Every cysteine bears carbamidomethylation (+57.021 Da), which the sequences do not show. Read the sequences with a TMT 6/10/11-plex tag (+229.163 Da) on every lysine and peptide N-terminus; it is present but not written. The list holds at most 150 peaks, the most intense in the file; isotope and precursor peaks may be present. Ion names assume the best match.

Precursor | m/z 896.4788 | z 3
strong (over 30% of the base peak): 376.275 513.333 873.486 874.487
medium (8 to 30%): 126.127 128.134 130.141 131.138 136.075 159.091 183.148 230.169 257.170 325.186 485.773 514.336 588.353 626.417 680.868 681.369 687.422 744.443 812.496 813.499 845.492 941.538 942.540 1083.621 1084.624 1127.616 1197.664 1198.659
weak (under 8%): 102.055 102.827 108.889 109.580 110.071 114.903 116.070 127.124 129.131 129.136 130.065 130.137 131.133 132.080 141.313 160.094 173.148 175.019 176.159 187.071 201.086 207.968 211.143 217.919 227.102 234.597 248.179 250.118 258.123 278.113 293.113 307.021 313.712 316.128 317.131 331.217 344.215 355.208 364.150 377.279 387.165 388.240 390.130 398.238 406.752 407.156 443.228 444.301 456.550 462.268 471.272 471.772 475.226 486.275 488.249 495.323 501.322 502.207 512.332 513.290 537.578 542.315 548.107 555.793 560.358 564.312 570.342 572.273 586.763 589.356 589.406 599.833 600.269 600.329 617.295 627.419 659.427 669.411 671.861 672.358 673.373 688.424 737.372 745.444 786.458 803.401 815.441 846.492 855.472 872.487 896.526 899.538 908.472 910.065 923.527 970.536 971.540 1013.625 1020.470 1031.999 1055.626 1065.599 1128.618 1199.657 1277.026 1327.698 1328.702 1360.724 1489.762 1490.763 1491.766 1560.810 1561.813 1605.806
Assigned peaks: 873.486 (b7), 513.333 (y2), 874.487 (b7 M+1), 376.275 (y1), 812.496 (y4), 230.169 (whole tag), 744.443 (b6), 159.091 (W immonium), 626.417 (y3), 687.422 (b5), 131.138 (tag reporter), 325.186 (int PIN), 941.538 (y5), 588.353 (b4), 126.127 (tag reporter), 1198.659 (y7), 1083.621 (b9), 128.134 (tag reporter), 257.170 (y2(2+)), 845.492 (a7), 130.141 (tag reporter), 1197.664 (b10), 1127.616 (y6), 183.148 (int PI-CO), 136.075 (Y immonium), 1084.624 (b9 M+1), 813.499 (y4 M+1), 942.540 (a8), 514.336 (y2 M+1), 1199.657 (y7 M+1), 1128.618 (y6 M+1), 129.131 (tag reporter), 444.301 (b2), 377.279 (y1 M+1), 211.143 (int PI), 407.156 (int NYE), 745.444 (b6 M+1), 110.071 (H immonium), 970.536 (b8), 501.322 (b3), 331.217 (b1), 316.128 (int WE), 406.752 (y4(2+)), 659.427 (a5), 1055.626 (a9), 627.419 (y3 M+1), 855.472 (b7-H2O), 250.118 (int NY-CO), 1327.698 (y8), 1490.763 (y9), 387.165 (int EAW), 278.113 (int NY), 187.071 (int GE), 293.113 (int YE), 488.249 (int PINY), 471.272 (y5(2+)), 846.492 (a7 M+1), 589.356 (b4 M+1), 1560.810 (b13), 617.295 (int PINYE), 599.833 (y7(2+)), 669.411 (b5-H2O), 971.540 (b8 M+1), 1561.813 (b13 M+1), 1328.702 (y8 M+1), 560.358 (a4), 688.424 (b5 M+1), 737.372 (y9-NH3(2+)), 127.124 (tag reporter), 1489.762 (b12), 313.712 (y3(2+)), 1491.766 (y9 M+1), 102.055 (E immonium), 398.238 (y4-NH3(2+)), 1360.724 (b11), 258.123 (int AW), 570.342 (b4-H2O), 502.207 (int WEW), 564.312 (y6(2+)), 471.772 (y5(2+) M+1), 462.268 (y5-H2O(2+)), 364.150 (int YEA), 495.323 (y2-H2O), 923.527 (y5-H2O), 227.102 (int EP), 160.094 (W immonium M+1), 317.131 (int WE M+1), 555.793 (y6-NH3(2+)), 201.086 (int EA), 131.133 (tag reporter), 129.136 (tag reporter), 130.137 (tag reporter)
Suggested sequence: TLGSVGEPINYEAWEWLHK - firm, 99%
Modified residues: only the fixed ones
Calculated monoisotopic mass: 2686.4161 Da
Error: -0.6 ppm
Matched intensity: 87%
Bonds covered: 18 of 18
Species: Felis catus
Measured neutral mass: 2686.415 Da
Residues whose order the peaks leave open: none

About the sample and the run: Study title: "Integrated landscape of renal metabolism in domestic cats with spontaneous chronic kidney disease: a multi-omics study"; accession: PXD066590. The sample was prepared from Felis catus. Recorded for this sample: material: kidney cortex. Proteolysis: trypsin. Spectra were acquired on Orbitrap Fusion Lumos.